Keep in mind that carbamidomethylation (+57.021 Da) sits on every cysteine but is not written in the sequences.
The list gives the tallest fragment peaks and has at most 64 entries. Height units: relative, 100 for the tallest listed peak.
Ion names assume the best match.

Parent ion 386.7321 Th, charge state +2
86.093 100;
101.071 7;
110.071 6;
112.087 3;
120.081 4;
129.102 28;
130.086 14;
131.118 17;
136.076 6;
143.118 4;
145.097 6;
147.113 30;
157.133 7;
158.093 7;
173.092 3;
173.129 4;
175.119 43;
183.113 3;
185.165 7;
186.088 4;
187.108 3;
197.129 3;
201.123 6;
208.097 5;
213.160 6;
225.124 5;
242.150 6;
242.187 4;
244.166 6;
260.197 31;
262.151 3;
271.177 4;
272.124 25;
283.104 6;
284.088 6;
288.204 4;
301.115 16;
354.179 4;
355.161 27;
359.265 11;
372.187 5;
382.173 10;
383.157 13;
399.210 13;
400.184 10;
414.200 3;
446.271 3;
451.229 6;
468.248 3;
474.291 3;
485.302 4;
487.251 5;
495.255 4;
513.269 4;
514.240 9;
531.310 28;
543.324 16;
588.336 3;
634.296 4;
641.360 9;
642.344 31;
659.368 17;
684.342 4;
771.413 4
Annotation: imm Q at 101.07, y(1)-H2O at 129.10, y(1)-NH3 at 130.09, y(1) at 147.11, b(2)-NH3 at 225.12, b(2) at 242.15, y(2)-H2O at 242.19, y(2) at 260.20, a(3) at 271.18, internal-GDV at 272.12, internal-QGD at 301.12, y(3) at 359.27, internal-QGDV at 400.18, b(4) at 414.20, y(4) at 474.29, b(5)-H2O at 495.26, b(5) at 513.27, y(5) at 531.31, y(6)-H2O at 641.36, y(6)-NH3 at 642.34, y(6) at 659.37
Suggested sequence: IQGDVLK (confident)
Mods: none
Chemical formula: C34H61N9O11
Mass error: +0.8 ppm
Cleavages seen: 6 of 6
Measured neutral mass: 771.450 Da

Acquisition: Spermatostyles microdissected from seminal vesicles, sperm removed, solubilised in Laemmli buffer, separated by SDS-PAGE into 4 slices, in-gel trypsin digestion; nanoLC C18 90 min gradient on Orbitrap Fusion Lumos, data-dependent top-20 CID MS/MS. Experimental condition: organism: Cuerna striata; material: spermatostyles (pooled from several males); extract: SDS-PAGE gel slice, in-gel tryptic digest; fraction: gel slice 2. enzyme=trypsin. Instrument: Orbitrap Fusion Lumos.